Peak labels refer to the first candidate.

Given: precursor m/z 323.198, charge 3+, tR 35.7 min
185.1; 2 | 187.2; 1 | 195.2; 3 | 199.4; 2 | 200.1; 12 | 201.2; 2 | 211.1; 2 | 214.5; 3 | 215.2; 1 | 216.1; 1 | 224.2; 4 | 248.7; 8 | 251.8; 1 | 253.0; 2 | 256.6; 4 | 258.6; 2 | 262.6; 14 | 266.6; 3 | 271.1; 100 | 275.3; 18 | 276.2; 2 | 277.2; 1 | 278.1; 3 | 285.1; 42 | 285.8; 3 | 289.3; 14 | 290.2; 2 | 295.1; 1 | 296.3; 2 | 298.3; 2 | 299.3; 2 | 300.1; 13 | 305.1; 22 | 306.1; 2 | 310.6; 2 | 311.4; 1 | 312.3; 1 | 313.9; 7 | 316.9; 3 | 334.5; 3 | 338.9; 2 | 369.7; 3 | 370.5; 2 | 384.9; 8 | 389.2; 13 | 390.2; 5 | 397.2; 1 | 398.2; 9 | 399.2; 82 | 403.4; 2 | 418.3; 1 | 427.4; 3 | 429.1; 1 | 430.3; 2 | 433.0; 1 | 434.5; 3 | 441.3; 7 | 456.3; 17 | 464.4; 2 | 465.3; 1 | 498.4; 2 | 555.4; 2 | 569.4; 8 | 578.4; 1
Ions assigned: 298.3 [y_2 +IR[Label:13C(6)15N(4)]]; 456.3 [y_4 +AS]; 569.4 [y_5 +I]; 285.1 [y_5++]; 200.1 [b_4++]; 399.2 [b_4 or y_7++]
Peptide matches:
1. GLLDIASIR[Label:13C(6)15N(4)] | likely

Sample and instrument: The analysed material came from Staphylococcus aureus subsp. aureus str. Newman. The sample was digested using trypsin. Fragmentation mode: CID. Fragments were measured at unit resolution, so match them within 0.5 m/z.